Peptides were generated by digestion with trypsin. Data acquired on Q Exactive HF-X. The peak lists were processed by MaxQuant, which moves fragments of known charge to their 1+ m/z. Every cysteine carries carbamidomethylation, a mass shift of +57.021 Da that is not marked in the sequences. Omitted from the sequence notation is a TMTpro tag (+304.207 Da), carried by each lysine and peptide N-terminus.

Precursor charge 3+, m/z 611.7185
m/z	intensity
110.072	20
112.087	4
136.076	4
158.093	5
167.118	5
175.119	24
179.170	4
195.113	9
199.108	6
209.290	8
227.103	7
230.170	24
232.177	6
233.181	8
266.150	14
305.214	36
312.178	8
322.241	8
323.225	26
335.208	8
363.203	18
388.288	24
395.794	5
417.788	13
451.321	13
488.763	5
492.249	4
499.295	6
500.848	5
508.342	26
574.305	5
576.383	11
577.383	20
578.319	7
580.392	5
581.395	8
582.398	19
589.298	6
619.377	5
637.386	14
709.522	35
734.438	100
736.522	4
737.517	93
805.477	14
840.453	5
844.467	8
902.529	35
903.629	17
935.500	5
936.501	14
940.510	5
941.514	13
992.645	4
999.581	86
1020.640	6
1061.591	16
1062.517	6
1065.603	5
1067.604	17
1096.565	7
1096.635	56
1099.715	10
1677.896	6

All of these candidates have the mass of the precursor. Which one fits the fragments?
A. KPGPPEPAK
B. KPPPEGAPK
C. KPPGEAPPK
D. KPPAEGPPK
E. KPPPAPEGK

Best fit: E

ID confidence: very high
Peak labels: 451.321 is y1, 508.342 is y2, 637.386 is y3, 734.438 is y4, 805.477 is y5, 902.529 is y6, 999.581 is y7, 1096.635 is y8, 737.517 is b1, 417.788 is b2^2, 1099.715 is b5, 619.377 is y3-H2O, 709.522 is a1, 903.629 is a3, 167.118 is int. PP-CO, 195.113 is int. PP, 199.108 is int. PE-CO, 227.103 is int. PE, 266.150 is int. PPA, 363.203 is int. PPPA, 492.249 is int. PPAPE, 589.298 is int. PPPAPE, 305.214 is whole tag